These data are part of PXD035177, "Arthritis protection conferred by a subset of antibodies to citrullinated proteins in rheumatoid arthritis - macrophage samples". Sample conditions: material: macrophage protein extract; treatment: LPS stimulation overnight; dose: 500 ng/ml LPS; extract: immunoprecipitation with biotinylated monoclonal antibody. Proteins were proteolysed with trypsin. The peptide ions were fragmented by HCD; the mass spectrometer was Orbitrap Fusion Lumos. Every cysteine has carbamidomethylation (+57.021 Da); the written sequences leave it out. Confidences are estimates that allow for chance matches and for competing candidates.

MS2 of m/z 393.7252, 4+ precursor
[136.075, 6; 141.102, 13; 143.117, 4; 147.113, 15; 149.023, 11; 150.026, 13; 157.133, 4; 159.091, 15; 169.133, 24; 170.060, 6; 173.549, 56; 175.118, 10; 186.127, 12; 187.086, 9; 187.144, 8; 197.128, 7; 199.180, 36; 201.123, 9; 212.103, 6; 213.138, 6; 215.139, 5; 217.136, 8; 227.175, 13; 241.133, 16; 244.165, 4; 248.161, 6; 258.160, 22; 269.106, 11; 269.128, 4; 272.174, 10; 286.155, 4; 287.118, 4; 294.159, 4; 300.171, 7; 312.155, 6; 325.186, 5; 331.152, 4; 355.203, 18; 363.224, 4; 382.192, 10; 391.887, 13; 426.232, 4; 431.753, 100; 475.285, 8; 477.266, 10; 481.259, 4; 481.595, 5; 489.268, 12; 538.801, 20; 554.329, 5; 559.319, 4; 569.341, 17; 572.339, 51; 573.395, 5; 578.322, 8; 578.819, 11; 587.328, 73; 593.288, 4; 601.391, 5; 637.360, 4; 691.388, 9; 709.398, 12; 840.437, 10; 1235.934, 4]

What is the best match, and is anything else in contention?
IWVPVDHRPSLPR
Estimated probability: 99%

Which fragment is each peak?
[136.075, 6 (unassigned); 141.102, 13 (unassigned); 143.117, 4 (unassigned); 147.113, 15 (unassigned); 149.023, 11 (unassigned); 150.026, 13 (unassigned); 157.133, 4 (unassigned); 159.091, 15 (immonium W); 169.133, 24 (unassigned); 170.060, 6 (unassigned); 173.549, 56 (unassigned); 175.118, 10 (y1+); 186.127, 12 (unassigned); 187.086, 9 (unassigned); 187.144, 8 (unassigned); 197.128, 7 (unassigned); 199.180, 36 (unassigned); 201.123, 9 (unassigned); 212.103, 6 (unassigned); 213.138, 6 (unassigned); 215.139, 5 (unassigned); 217.136, 8 (unassigned); 227.175, 13 (unassigned); 241.133, 16 (unassigned); 244.165, 4 (unassigned); 248.161, 6 (unassigned); 258.160, 22 (unassigned); 269.106, 11 (unassigned); 269.128, 4 (unassigned); 272.174, 10 (y2+); 286.155, 4 (unassigned); 287.118, 4 (unassigned); 294.159, 4 (unassigned); 300.171, 7 (b2+); 312.155, 6 (PVD internal); 325.186, 5 (unassigned); 331.152, 4 (unassigned); 355.203, 18 (unassigned); 363.224, 4 (y6++); 382.192, 10 (unassigned); 391.887, 13 (y10+++); 426.232, 4 (unassigned); 431.753, 100 (y7++); 475.285, 8 (unassigned); 477.266, 10 (unassigned); 481.259, 4 (unassigned); 481.595, 5 (unassigned); 489.268, 12 (y8++); 538.801, 20 (y9++); 554.329, 5 (unassigned); 559.319, 4 (unassigned); 569.341, 17 (y5+); 572.339, 51 (unassigned); 573.395, 5 (unassigned); 578.322, 8 (y10-H2O++); 578.819, 11 (y10-NH3++); 587.328, 73 (y10++); 593.288, 4 (unassigned); 601.391, 5 (unassigned); 637.360, 4 (unassigned); 691.388, 9 (unassigned); 709.398, 12 (unassigned); 840.437, 10 (unassigned); 1235.934, 4 (unassigned)]